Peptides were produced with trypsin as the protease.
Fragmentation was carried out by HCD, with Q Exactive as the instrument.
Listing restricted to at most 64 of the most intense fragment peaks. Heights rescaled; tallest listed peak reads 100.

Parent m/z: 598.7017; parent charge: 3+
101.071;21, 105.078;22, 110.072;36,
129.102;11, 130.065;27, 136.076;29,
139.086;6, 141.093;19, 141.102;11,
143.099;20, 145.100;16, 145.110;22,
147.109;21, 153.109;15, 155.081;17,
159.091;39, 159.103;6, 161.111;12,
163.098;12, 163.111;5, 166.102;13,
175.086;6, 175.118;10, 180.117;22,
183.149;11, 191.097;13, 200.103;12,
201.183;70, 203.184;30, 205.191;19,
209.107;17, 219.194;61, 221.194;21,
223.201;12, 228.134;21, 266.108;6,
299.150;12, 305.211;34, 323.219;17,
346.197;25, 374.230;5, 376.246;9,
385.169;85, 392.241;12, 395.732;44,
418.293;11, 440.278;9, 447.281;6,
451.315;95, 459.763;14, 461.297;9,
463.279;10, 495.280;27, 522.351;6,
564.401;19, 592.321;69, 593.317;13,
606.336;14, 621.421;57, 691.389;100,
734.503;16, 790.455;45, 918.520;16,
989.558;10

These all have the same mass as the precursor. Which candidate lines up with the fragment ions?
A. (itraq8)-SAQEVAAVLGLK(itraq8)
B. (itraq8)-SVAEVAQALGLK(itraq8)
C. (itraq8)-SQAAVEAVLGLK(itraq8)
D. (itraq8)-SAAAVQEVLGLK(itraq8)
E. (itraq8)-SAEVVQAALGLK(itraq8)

Select E ((itraq8)-SAEVVQAALGLK(itraq8)).

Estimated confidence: confident, 99%
Assignments: 451.32 y1, 564.40 y2, 621.42 y3, 734.50 y4, 392.24 b1, 463.28 b2, 592.32 b3, 691.39 b4, 790.46 b5, 918.52 b6, 989.56 b7, 101.07 imm Q, 305.21 cleaved tag